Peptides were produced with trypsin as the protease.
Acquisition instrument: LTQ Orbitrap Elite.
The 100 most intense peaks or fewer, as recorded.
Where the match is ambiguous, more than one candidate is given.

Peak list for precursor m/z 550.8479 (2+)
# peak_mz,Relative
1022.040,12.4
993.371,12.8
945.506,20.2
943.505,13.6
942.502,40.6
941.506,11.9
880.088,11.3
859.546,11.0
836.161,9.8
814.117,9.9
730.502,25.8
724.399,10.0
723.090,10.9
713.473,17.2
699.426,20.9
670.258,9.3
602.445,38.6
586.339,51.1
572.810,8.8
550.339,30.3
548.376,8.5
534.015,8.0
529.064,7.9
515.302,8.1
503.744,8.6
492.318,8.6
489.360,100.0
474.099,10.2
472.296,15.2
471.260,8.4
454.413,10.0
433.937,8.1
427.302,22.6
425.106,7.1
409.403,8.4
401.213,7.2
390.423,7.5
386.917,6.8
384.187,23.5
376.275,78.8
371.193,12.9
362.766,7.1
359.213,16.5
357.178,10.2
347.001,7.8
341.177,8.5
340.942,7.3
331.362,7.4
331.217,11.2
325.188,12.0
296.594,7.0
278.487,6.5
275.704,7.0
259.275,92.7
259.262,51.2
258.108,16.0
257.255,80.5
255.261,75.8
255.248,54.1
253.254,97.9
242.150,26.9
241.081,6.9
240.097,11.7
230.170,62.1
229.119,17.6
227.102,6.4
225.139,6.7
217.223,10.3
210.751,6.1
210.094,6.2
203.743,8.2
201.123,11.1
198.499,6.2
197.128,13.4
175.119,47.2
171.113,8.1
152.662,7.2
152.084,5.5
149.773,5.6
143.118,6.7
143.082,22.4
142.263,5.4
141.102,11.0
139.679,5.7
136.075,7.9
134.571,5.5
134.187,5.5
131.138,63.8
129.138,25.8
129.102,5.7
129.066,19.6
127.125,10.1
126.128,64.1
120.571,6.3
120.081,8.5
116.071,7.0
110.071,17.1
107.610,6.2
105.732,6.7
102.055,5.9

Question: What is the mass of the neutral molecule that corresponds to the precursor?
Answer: 1099.681 Da [(m/z − 1.00728) × 2].

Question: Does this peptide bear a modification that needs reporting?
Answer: Yes. On the peptide: a TMT 6/10/11-plex tag on K8.

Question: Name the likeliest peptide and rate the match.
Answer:
* AAVEQILK(tmt), near certain, 99%

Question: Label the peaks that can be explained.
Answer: 102.055 immonium E; 126.128 reporter; 127.125 reporter; 129.138 reporter; 131.138 reporter; 143.082 b_2; 230.170 tag ion; 242.150 b_3; 371.193 b_4; 376.275 y_1; 489.360 y_2; 602.445 y_3; 713.473 y_4-NH3; 730.502 y_4; 859.546 y_5

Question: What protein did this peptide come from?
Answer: Uncharacterized protein (MGAL_10B015569, A0A8B6ES39), residues 42 to 49.

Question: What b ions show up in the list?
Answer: b2, b3 and b4.